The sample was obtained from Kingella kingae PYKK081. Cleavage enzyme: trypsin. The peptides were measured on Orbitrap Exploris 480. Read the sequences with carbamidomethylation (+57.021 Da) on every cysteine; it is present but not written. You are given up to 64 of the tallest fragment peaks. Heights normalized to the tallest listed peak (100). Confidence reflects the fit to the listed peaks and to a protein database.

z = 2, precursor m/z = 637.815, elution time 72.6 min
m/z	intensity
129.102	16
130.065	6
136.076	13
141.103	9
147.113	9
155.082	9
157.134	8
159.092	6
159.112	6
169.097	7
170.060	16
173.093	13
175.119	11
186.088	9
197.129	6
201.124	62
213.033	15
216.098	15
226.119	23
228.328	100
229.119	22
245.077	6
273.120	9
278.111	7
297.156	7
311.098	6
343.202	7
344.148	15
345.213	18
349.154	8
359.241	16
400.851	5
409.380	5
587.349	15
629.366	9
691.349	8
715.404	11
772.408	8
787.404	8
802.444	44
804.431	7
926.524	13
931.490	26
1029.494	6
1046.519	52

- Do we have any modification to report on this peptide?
  No modification to report.

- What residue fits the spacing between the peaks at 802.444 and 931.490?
  That is a gap of 129.046, so it matches glutamate (E) (residue mass 129.043).

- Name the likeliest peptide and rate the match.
  1) DLDESQLDALR (prob. 99%)

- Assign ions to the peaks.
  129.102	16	?
130.065	6	?
136.076	13	?
141.103	9	?
147.113	9	?
155.082	9	?
157.134	8	?
159.092	6	?
159.112	6	?
169.097	7	?
170.060	16	?
173.093	13	?
175.119	11	y1
186.088	9	?
197.129	6	?
201.124	62	a2
213.033	15	?
216.098	15	int(SQ)
226.119	23	?
228.328	100	?
229.119	22	b2
245.077	6	int(DE)
273.120	9	?
278.111	7	?
297.156	7	?
311.098	6	?
343.202	7	?
344.148	15	b3
345.213	18	?
349.154	8	?
359.241	16	y3
400.851	5	?
409.380	5	?
587.349	15	y5
629.366	9	?
691.349	8	?
715.404	11	y6
772.408	8	?
787.404	8	?
802.444	44	y7
804.431	7	?
926.524	13	?
931.490	26	y8
1029.494	6	y9-NH3
1046.519	52	y9

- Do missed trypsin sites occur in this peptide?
  No missed cleavages.

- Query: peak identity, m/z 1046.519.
  At m/z 1046.519 the ion is y9, which denotes the last 9 residues (DESQLDALR), charge 1+.

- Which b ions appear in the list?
  b2 and b3.

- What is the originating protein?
  Small ribosomal subunit protein uS13 (rpsM, A0AAX2J2P7), residues 47 to 57.